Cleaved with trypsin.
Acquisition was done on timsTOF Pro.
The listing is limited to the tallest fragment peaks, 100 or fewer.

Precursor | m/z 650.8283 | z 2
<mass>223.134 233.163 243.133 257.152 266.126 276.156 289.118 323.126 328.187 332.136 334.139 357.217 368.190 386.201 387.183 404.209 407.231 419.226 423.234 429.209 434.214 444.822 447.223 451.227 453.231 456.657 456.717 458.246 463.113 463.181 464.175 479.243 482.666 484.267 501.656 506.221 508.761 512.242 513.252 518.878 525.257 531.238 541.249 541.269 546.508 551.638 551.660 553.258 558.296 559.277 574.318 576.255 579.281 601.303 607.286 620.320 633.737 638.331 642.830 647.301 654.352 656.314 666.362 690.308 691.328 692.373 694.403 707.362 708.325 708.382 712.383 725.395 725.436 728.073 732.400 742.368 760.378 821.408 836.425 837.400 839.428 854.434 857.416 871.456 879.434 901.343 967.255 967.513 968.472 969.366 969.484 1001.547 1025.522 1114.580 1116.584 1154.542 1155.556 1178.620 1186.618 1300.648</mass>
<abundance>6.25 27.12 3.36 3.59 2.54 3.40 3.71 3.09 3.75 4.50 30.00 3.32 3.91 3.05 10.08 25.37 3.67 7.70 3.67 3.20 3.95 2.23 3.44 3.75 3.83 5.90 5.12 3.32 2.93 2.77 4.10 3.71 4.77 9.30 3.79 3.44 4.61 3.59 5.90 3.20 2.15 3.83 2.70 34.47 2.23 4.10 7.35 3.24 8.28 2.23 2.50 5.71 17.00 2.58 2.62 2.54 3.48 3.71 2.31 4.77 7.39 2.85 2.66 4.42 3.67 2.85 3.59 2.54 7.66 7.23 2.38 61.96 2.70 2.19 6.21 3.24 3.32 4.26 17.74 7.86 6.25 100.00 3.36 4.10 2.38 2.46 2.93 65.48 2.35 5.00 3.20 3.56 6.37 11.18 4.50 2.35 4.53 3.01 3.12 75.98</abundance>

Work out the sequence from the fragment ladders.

The precursor is at m/z 650.8283, its charge is 2+, and its neutral mass is 1299.642 Da.

In the y series, reading runs from the C-terminus and begins at water plus a proton (19.018):
y2 276.156: +257.138 = maybe E + K, or R + T; order not shown
y3 404.209: +128.053 = Q
y4 541.269: +137.060 = H
y5 654.352: +113.083 = L/I
y6 725.395: +71.043 = A
y7 854.434: +129.039 = E
y8 967.513: +113.079 = L/I
y9 1114.580: +147.067 = F
From the last y ion up to MH+: 186.07 = maybe W, or A + D, or E + G; order not shown

b series, read from the N-terminus, starting from a proton (1.007):
b 334.139: +333.132 = maybe F + W, or M(+15.99) + W; order not shown
b 447.223: +113.084 = L/I
b 576.255: +129.032 = E
b 647.301: +71.046 = A
b 760.378: +113.077 = L/I
b 1154.542: +394.164 = an unresolved gap
From the last b ion up to MH+ less water: 128.10 = K

b 1154.542 plus y 276.156 differs from the neutral mass plus two protons by 129.04 = E

That gives (186.07 Da)FLEALHQEK; these steps do not settle the rest. Leu and Ile weigh the same, so both are written L.

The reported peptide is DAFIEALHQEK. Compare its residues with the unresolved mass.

186.07: DA, 186.064 by calculation
The peptide's calculated mass is 1299.646 Da.

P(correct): 0.99
Fragment matches:
243.133: int. IE
276.156: y2+
334.139: b3+
386.201: y3-H2O+
387.183: y3-NH3+
404.209: y3+
419.226: a4+
429.209: b4-H2O+
447.223: b4+
451.227: int. EALH
484.267: y8++
513.252: b9++
541.269: y4+
576.255: b5+
647.301: b6+
654.352: y5+
725.395: y6+
742.368: b7-H2O+
760.378: b7+
836.425: y7-H2O+
837.400: y7-NH3+
854.434: y7+
879.434: b8-H2O+
967.513: y8+
1025.522: b9+
1114.580: y9+
1154.542: b10+
1300.648: precursor+